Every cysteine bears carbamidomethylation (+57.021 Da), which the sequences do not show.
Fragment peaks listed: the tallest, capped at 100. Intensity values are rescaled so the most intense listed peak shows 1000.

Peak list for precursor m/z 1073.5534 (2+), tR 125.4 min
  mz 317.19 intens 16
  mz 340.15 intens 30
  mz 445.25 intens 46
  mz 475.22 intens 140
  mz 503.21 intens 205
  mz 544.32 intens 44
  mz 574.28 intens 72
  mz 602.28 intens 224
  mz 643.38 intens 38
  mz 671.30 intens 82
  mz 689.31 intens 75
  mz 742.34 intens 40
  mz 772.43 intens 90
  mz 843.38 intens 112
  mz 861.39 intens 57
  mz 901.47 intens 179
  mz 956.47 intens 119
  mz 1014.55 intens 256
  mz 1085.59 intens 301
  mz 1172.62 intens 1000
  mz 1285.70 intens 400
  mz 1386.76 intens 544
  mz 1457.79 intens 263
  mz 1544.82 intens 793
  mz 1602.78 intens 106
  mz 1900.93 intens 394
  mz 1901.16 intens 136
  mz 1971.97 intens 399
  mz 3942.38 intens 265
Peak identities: y11 (1172.62), y15 (1544.82), y13 (1386.76), y12 (1285.70), b19 (1971.97), b18 (1900.93), y10 (1085.59), y14 (1457.79), y9 (1014.55), b5 (602.28), b4 (503.21), y8 (901.47), a4 (475.22), b9-H2O (956.47), b8-H2O (843.38), b15 (1602.78), y7 (772.43), b6-H2O (671.30), b6 (689.31), a5 (574.28), b8 (861.39), y4 (445.25), y5 (544.32), b7-H2O (742.34), y6 (643.38), b3 (340.15), y3 (317.19)
Call: (-17.03)-QLDYVSATISALEEVVQAAR
Probability: 99%
Theoretical neutral mass: 2145.0954 Da
Precursor error: -1.5 ppm
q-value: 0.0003
Protein match: (S)-2-hydroxy-acid oxidase (LOC112296042, A9SRU3)
Residues: 261-280
Observed mass: 2145.092 Da

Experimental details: The sample was obtained from Physcomitrium patens. Protease for the digest: trypsin. Acquired on LTQ Orbitrap Velos.